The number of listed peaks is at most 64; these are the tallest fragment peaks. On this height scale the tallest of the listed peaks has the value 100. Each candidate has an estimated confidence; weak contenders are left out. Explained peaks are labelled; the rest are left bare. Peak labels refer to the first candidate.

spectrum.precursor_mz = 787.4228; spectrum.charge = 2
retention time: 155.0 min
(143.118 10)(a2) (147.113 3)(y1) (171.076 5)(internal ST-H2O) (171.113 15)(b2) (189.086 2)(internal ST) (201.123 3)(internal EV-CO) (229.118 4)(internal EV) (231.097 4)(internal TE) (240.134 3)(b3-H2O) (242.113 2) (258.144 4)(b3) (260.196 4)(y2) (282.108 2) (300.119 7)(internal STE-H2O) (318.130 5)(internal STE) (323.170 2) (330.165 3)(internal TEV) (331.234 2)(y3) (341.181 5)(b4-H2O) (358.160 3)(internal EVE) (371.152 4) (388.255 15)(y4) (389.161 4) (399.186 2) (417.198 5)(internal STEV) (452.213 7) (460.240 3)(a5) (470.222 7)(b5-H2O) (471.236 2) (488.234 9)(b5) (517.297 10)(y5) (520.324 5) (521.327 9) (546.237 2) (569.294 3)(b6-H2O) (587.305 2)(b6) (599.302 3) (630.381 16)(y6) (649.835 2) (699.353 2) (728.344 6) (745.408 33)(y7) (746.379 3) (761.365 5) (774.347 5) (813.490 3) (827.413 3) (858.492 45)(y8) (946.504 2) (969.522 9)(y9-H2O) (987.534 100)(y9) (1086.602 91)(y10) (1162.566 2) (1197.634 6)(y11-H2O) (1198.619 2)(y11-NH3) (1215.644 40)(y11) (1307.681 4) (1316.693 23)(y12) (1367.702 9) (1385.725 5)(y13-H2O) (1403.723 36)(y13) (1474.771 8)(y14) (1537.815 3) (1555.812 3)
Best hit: VASTEVELDLEGALK (confident)
PTMs: none | Formula: C68H116N16O26 | Theoretical neutral mass: 1572.8247 Da | Mass error: +4.1 ppm | Matched intensity: 85% | Bond coverage: 14 of 14 | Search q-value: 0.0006 | Cleavage: one end was not made by the enzyme | Residues whose order the peaks leave open: none

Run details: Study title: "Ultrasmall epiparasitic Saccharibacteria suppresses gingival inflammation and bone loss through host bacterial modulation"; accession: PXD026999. The sample material stems from Schaalia odontolytica. The study asks how association with the ultrasmall epibiont Saccharibacteria (TM7) changes its host bacterium Schaalia odontolytica XH001 and its ability to induce periodontal inflammation. Cell wall proteomes of XH001 cultures with and without the TM7 epibiont (5 biological replicates each) were compared by nanoLC-MS/MS. The sample: material: cell wall; medium: brain heart infusion (BHI) broth; time: 24 h growth; extract: mutanolysin-released cell wall proteins. Protein cleavage by trypsin. The measurements were made on Orbitrap Fusion.